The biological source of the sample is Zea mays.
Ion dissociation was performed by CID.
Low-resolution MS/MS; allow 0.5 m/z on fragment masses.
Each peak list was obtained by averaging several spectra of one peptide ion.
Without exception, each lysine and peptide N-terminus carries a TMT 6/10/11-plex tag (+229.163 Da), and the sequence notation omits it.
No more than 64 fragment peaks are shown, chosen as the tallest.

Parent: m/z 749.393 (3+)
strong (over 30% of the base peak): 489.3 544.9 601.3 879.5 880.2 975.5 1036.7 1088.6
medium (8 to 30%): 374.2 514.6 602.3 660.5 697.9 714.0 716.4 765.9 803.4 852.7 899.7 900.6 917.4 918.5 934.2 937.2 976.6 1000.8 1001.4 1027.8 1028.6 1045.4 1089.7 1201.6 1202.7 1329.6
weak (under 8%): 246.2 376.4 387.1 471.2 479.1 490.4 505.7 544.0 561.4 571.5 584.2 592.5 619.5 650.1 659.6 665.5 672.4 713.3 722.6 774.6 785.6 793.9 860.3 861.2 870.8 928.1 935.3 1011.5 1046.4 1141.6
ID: AMEVLSDILQNSNLDQAR (high, 99%)
Chemical formula: C91[13C]4H161N26[15N]O33S; Theoretical neutral mass: 2245.1575 Da; Explained intensity: 72%; Bonds covered: 14 of 17; Order not fixed by the main ion series: A1-E3, L5-S6
Peak assignments:
ion	m/z
y2	246.2
y3	374.2
y4	489.3
y5	602.3
y6	716.4
y7	803.4
y8	917.4
y9	1045.4
y14 2+	793.9
b3	561.4
b6	860.3
b7	975.5
b8	1088.6
b8 2+	544.9
b9	1201.6
b9 2+	601.3
b10	1329.6
b10 2+	665.5
b11 2+	722.6
b12 2+	765.9
b14 2+	879.5
b15 2+	937.2
b16 2+	1001.4
b17 2+	1036.7
y4-H2O	471.2
y5-H2O	584.2
y10-NH3	1141.6
b9-H2O 2+	592.5
b15-H2O 2+	928.1
b17-H2O 2+	1027.8
y4 isotope	490.4
y8 isotope	918.5
b7 isotope	976.6
y9 isotope	1046.4
b8 isotope	1089.7
b9 isotope	1202.7